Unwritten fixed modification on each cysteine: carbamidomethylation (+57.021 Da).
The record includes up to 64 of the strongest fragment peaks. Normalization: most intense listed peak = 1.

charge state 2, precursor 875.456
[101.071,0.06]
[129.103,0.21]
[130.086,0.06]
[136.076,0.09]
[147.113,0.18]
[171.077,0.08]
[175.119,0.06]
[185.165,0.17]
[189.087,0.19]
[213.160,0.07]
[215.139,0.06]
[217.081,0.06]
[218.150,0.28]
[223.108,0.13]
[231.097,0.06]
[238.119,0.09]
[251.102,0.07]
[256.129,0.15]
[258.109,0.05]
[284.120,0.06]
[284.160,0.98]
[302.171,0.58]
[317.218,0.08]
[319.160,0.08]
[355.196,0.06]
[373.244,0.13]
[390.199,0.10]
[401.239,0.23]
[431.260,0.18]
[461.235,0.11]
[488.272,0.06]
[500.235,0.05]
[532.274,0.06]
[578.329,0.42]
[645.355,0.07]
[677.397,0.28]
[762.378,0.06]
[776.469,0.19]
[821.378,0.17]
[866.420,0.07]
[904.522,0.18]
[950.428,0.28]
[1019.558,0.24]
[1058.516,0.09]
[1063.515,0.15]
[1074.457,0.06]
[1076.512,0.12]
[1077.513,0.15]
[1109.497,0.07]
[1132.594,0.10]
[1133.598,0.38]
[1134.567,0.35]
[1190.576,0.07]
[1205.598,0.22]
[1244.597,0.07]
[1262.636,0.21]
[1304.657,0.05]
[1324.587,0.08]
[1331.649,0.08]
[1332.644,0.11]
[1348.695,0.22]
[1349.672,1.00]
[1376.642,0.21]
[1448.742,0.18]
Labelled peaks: 1349.672 y12, 284.160 b3-H2O, 302.171 b3, 578.329 y5, 1133.598 y10, 218.150 y2, 677.397 y6, 1019.558 y9, 401.239 b4, 129.103 y1-H2O, 1262.636 y11, 776.469 y7, 189.087 b2, 1448.742 y13, 147.113 y1, 904.522 y8, 431.260 y4, 185.165 internal-LV-CO, 373.244 a4, 1332.644 y12-NH3, 1331.649 y12-H2O, 317.218 y3, 171.077 b2-H2O, 213.160 internal-LV, 130.086 y1-NH3, 215.139 internal-TL, 101.071 immonium Q, 217.081 internal-SE, 488.272 b5
Top hit: STLVSENN[Deamidated]QVVFNVAK
Confidence: good
PTMs: deamidation on N8; Molecular formula: C76H124N20O27; Share of listed intensity explained: 64%; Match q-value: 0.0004; Protein: Large ribosomal subunit protein uL23 (rplW, Q1MID9); Location: 19-34; Protein's organism: Rhizobium johnstonii; Measured neutral mass: 1748.897 Da

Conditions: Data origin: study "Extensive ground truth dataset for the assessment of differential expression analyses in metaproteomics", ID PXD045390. Cleaved with trypsin. Acquisition: HCD on Orbitrap Exploris 480.